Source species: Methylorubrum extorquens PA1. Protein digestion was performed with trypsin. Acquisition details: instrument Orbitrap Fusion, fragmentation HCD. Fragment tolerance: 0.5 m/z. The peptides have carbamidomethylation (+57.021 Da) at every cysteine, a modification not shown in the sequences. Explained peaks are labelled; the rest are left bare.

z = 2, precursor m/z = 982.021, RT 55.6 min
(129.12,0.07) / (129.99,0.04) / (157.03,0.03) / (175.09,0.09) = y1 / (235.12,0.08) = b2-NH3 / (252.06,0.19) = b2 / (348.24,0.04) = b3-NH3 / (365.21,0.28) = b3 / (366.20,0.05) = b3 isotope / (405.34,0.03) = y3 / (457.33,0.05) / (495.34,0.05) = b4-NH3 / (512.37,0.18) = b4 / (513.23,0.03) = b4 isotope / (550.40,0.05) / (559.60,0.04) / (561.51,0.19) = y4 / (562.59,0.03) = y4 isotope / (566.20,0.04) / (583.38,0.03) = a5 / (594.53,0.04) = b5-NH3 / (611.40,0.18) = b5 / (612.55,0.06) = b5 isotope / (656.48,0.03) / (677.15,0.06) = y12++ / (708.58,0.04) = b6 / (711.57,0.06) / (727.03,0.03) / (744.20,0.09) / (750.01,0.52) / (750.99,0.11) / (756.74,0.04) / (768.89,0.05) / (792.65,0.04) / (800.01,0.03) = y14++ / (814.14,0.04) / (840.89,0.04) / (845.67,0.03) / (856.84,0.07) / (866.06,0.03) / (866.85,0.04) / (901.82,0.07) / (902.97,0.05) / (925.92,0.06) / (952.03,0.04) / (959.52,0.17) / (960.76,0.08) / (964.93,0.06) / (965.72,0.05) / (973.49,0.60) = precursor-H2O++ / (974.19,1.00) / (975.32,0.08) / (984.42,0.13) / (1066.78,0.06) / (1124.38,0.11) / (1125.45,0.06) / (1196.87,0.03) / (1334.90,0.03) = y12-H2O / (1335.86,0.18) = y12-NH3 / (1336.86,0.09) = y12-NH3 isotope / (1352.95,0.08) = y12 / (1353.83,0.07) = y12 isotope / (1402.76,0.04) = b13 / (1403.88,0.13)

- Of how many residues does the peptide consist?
  Peptide length = 17 residues.

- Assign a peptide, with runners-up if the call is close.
  NHLFVPGPTNIPDRVMR
Probability: 99%